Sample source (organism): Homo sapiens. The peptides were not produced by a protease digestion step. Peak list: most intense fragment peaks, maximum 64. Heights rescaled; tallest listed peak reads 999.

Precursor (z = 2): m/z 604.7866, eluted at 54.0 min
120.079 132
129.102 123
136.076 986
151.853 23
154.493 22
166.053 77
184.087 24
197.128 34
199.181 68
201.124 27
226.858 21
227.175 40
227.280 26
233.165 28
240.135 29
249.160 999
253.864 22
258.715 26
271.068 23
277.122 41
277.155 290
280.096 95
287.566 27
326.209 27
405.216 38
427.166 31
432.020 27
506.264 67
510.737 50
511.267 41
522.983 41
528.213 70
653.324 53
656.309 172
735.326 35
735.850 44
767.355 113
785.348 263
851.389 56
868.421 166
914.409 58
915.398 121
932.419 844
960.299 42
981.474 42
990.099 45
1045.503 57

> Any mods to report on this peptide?
Yes - oxidation on M9.

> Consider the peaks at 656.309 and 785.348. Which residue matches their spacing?
Observed difference: 129.039. Matching residue: glutamate (E). Residue mass: 129.043.

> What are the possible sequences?
YLFEKTFNM(ox) 0.99

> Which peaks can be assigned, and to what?
166.053: y1, 280.096: y2, 427.166: y3, 528.213: y4, 656.309: y5, 785.348: y6, 932.419: y7, 1045.503: y8, 277.155: b2, 868.421: y7-CH4SO, 914.409: y7-H2O, 915.398: y7-NH3, 249.160: a2, 405.216: int(FEK), 506.264: int(FEKT), 120.079: F immonium, 136.076: Y immonium

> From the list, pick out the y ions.
y1, y2, y3, y4, y5, y6, y7 and y8.

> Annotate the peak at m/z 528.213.
At m/z 528.213 the ion is y4, which denotes the last 4 residues (TFNM), charge 1+.

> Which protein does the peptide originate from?
Heparan-sulfate 6-O-sulfotransferase 2 (HS6ST2, Q96MM7), residues 442 to 450.

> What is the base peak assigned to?
The signal at m/z 249.160 corresponds to a2, namely the first 2 residues (YL), charge 1+, minus CO.